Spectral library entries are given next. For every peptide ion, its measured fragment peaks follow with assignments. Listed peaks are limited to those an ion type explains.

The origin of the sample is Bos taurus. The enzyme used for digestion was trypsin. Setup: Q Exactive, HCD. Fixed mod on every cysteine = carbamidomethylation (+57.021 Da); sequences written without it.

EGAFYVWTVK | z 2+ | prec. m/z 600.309
147.1129 797 y1
159.0775 226 a2
159.0913 999 imm(W)
187.0709 255 b2
246.1810 387 y2
347.2271 247 y3
387.1653 231 b4-H2O
533.3075 425 y4
632.3799 600 y5
795.4456 649 y6
942.5072 218 y7
Chance of being right: 0.99

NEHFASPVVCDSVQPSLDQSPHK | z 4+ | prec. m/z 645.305
147.1124 87 y1
200.1393 141 internal VQ-CO
201.1231 117 internal SL
228.1338 116 internal VQ
229.1188 79 internal LD
260.1069 76 internal VC
276.0640 132 internal CD
345.0861 113 internal CDS-H2O
363.0966 134 internal CDS
381.1503 90 b3
381.2221 93 y3
383.1696 125 b7-H2O^2
392.1743 303 b7^2
441.7076 78 b8^2
462.1658 104 internal VCDS
468.2536 82 y4
504.7600 175 y9^2
533.2434 93 y14^3
559.7819 96 y10-H2O^2
560.2806 205 y10-NH3^2
596.3148 96 y5
599.2586 104 b5
668.2757 321 b6-H2O
686.2885 397 b6
711.3428 188 y6
799.3640 113 y14^2
807.3941 107 y7-NH3
824.4244 95 y7
848.9025 79 y15^2
882.4084 526 b8
911.4619 80 y8
981.4754 104 b9
1008.5101 999 y9
1119.5374 140 y10-NH3
Chance of being right: 0.99

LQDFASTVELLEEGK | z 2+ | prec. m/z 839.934
147.1129 525 y1
225.1231 318 b2-NH3
242.1501 999 b2
357.1776 561 b3
817.4250 306 y7
1104.5828 666 y10
1175.6189 538 y11
1322.6859 472 y12
Chance of being right: 0.99

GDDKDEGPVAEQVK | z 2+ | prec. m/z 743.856
147.1133 499 y1
244.1293 282 internal DK
246.1820 333 y2
356.2305 231 y3-H2O
503.2824 245 y4
531.2034 388 b5
574.3133 456 y5
600.3104 304 y11^2
657.8272 983 y12^2
660.2526 447 b6
734.8423 589 parent-H2O^2
735.3485 602 parent-NH3^2
770.4362 607 y7
827.4516 966 y8
956.5071 531 y9
1071.5383 999 y10
Chance of being right: 0.99

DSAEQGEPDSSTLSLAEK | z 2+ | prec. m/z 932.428
147.1126 51 y1
185.0551 49 b2-H2O
187.0694 30 internal GE
201.0871 90 internal AE
203.0641 29 b2
240.0952 48 internal EQ-H2O
256.0923 177 b3-H2O
258.1054 50 internal EQ
258.1422 36 y2-H2O
274.1015 66 b3
276.1552 53 y2
300.1169 54 internal PDS
315.1292 80 internal EQG
329.1446 48 internal AEQ
347.1918 83 y3
385.1338 46 b4-H2O
403.1440 130 b4
460.2773 46 y4
531.2028 82 b5
547.3069 102 y5
571.2026 46 b6-NH3
588.2251 53 b6
699.2591 80 b7-H2O
700.2413 36 b7-NH3
717.2667 105 b7
935.5023 88 y9
1147.5831 999 y11
1276.6326 60 y12
1333.6476 257 y13
1444.6841 67 y14-NH3
Chance of being right: 0.99